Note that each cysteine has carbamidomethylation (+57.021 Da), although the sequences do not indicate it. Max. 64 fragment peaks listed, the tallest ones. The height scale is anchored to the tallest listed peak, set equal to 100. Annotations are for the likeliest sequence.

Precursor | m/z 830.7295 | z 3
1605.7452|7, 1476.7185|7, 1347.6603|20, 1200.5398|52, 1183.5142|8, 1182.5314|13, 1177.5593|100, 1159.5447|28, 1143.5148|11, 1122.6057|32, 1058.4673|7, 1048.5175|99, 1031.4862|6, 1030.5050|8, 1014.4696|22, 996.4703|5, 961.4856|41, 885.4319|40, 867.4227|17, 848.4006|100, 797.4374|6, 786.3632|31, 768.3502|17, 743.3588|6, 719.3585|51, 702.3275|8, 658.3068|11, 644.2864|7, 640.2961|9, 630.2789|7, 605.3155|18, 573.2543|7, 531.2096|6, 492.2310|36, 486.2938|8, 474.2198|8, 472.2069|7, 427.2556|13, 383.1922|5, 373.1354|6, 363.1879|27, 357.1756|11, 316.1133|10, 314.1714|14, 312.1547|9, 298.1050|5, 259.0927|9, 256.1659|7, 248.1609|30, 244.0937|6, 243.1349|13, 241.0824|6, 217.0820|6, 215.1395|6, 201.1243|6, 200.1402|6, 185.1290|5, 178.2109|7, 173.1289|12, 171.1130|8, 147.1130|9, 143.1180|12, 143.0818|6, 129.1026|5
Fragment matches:
- y1, 147.1130
- y2, 248.1609
- y3, 363.1879
- y4, 492.2310
- y5, 605.3155
- y6, 719.3585
- y7, 848.4006
- y8, 961.4856
- y9, 1048.5175
- y10, 1177.5593
- y12, 1347.6603
- y13, 1476.7185
- y14, 1605.7452
- b2, 143.0818
- b3, 256.1659
- b7, 658.3068
- b8, 786.3632
- b9, 885.4319
- b10, 1014.4696
- b11, 1143.5148
- b12, 1200.5398
- y1-18, 129.1026
- y4-18, 474.2198
- y6-17, 702.3275
- y9-18, 1030.5050
- y9-17, 1031.4862
- y10-18, 1159.5447
- b7-18, 640.2961
- b8-18, 768.3502
- b9-18, 867.4227
- b10-18, 996.4703
- b12-18, 1182.5314
- b12-17, 1183.5142
- int LG-28, 143.1180
- int LG, 171.1130
- int SI-28, 173.1289
- int AL, 185.1290
- int SI, 201.1243
- int IE-28, 215.1395
- int TD, 217.0820
- int EE-18, 241.0824
- int IE, 243.1349
- int EN, 244.0937
- int EE, 259.0927
- int EEG-18, 298.1050
- int EEG, 316.1133
- int EQV, 357.1756
- int DEQ, 373.1354
- int DEQV, 472.2069
Best candidate: AALGTDEQVEEGIESIENLEDTK (prob. 0.99)
Formula: C103H168N26O45 | Precursor error: +0.4 ppm | Bonds covered: 18 of 22 | From protein: DNA replication licensing factor MCM2 (LOC113499445, A0A7E5W5G6)

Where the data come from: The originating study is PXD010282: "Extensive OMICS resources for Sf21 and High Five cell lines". The study's record names Spodoptera frugiperda and Trichoplusia ni. The sample: strain: High Five; material: cells; extract: tryptic peptides, high pH reversed-phase prefractionated; method: MaxQuant Andromeda peak list, HCD FTMS. Proteins were digested with trypsin. The peak lists were processed by MaxQuant, which moves fragments of known charge to their 1+ m/z.